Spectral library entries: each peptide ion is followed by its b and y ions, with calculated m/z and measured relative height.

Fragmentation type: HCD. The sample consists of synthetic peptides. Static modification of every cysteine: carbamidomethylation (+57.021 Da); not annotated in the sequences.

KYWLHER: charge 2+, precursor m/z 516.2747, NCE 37
175.119 330 y1
277.656 10 y4 2+
292.166 60 b2
304.162 100 y2
370.696 20 y5 2+
441.220 290 y3
452.227 30 y6 2+
478.245 30 b3
554.305 460 y4
591.329 20 b4
728.388 10 b5
740.384 999 y5
903.447 729 y6

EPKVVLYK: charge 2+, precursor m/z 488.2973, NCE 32
147.113 999 y1
227.103 34 b2
310.176 847 y2
375.250 85 y6 2+
423.260 254 y3
423.776 288 y7 2+
522.329 339 y4
621.397 322 y5
666.419 17 b6
749.492 152 y6
829.482 51 b7

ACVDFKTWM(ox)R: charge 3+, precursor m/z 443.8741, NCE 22
232.075 270 b2
331.143 30 b3
369.192 20 y5 2+
442.726 280 y6 2+
446.170 40 b4
500.239 280 y7 2+
508.234 20 y3
549.774 999 y8 2+
609.281 70 y4
629.789 240 y9 2+
737.376 10 y5

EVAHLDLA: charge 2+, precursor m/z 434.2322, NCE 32
203.139 172 y2
229.118 172 b2
437.214 999 b4
550.298 207 b5
665.325 655 b6
778.409 69 b7

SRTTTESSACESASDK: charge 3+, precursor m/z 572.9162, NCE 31
147.113 80 y1
244.140 20 b2
262.140 110 y2
338.667 60 b6 2+
349.172 210 y3
382.183 50 b7 2+
398.661 290 y7 2+
420.209 170 y4
425.699 20 b8 2+
434.179 80 y8 2+
446.236 70 b4
461.217 20 b9 2+
477.695 40 y9 2+
507.241 519 y5
547.283 240 b5
636.284 639 y6
676.326 529 b6
763.358 230 b7
796.314 999 y7
815.355 20 y15 2+
850.390 300 b8
867.351 380 y8
921.427 270 b9
954.383 190 y9
1041.415 130 y10
1081.458 20 b10

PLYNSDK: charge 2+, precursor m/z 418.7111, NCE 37
147.113 939 y1
211.144 500 b2
262.140 450 y2
349.172 999 y3
463.215 599 y4
626.278 619 y5
739.362 340 y6